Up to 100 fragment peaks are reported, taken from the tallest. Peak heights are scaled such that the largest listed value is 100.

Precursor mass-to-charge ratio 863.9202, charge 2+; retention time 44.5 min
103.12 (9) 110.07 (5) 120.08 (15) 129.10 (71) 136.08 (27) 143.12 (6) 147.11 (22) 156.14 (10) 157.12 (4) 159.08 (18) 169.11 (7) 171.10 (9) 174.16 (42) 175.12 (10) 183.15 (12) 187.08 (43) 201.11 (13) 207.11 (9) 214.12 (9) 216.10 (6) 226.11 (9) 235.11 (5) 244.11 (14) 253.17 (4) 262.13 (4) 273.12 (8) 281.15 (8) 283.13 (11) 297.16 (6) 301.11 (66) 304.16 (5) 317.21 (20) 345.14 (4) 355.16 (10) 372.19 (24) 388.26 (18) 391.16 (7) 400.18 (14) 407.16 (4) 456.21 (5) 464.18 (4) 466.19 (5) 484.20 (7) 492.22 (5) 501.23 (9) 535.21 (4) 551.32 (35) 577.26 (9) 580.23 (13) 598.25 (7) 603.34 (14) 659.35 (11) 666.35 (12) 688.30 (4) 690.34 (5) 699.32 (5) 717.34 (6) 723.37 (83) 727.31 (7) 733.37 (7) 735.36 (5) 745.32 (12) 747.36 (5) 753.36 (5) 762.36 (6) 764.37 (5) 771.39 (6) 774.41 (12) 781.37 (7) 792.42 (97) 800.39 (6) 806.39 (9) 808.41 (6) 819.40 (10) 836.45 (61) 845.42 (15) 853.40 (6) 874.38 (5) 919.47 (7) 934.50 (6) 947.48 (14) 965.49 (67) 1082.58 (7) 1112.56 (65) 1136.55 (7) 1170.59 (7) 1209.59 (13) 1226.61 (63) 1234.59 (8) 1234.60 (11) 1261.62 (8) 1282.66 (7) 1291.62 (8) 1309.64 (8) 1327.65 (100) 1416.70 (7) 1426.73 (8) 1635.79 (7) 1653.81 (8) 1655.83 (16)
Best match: GENVTNFEIGDYAGIK, 0.99
Chemical formula: C76H115N19O27 | Calculated monoisotopic mass: 1725.8210 Da | Share of listed intensity explained: 55% | Backbone bonds with an ion: 11 of 15 | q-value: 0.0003 | Neutral mass: 1725.826 Da | Order taken from the database: G1-N3, A13-I15
Peak assignments:
120.08	imm. F
129.10	y1-H2O+
136.08	imm. Y
147.11	y1+
159.08	a2+
207.11	internal-YA-CO
214.12	internal-NV
216.10	internal-TN
235.11	internal-YA
273.12	a3+
301.11	b3+
372.19	a4+
388.26	y4+
391.16	internal-NFE
400.18	b4+
484.20	b5-NH3+
501.23	b5+
551.32	y5+
598.25	b6-NH3+
666.35	y6+
723.37	y7+
745.32	b7-NH3+
836.45	y8+
947.48	y9-H2O+
965.49	y9+
1112.56	y10+
1226.61	y11+
1309.64	y12-H2O+
1327.65	y12+
1426.73	y13+

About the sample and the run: Proteolysis: trypsin.